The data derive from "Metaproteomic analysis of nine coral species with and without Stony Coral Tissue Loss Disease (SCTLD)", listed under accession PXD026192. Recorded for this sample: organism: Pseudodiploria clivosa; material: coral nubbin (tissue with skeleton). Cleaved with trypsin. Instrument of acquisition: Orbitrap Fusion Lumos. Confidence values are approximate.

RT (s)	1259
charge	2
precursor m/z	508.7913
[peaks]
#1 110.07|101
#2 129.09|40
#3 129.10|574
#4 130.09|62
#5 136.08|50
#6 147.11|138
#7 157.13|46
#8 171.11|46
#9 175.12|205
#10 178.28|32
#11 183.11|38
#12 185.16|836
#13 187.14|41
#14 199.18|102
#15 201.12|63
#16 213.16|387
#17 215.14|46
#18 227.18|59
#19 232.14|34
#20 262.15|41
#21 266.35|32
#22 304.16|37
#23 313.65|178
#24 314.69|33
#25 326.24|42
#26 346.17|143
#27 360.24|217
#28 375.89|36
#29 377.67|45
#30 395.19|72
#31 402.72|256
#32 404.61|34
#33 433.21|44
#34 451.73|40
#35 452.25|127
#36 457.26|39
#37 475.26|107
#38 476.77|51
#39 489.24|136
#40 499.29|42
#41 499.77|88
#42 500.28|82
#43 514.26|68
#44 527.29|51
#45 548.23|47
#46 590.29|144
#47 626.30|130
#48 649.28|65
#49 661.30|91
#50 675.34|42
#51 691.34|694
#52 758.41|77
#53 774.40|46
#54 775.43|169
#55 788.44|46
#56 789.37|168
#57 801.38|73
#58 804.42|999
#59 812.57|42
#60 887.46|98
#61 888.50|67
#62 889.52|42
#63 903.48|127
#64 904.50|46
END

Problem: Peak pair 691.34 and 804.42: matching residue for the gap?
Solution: The two peaks differ by 113.08; this matches leucine or isoleucine (L/I), residue mass 113.08.

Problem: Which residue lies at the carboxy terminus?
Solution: Arginine, i.e. R.

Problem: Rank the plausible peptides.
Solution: IVITN(+0.98)DKGR
Certainty: 99%
Also possible: none found

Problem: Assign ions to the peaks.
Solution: 175.12 y1 +R; 232.14 y2 +G; 360.24 y3 +K; 475.26 y4 +D; 590.29 y5 +N(+0.98); 691.34 y6 +T; 346.17 y6++; 804.42 y7 +I; 402.72 y7++; 903.48 y8 +V; 452.25 y8++; 213.16 b2 +IV; 326.24 b3 +I; 457.26 y4-H2O; 185.16 a2; 500.28 p-NH3++; 187.14 internal IT-CO; 215.14 internal IT

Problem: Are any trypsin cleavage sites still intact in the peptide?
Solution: Yes, 1: after K7.

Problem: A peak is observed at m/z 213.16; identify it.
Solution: Peak at m/z 213.16, assigned b2: the first 2 residues (IV), charge 1+.

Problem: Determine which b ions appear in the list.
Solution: b2 and b3.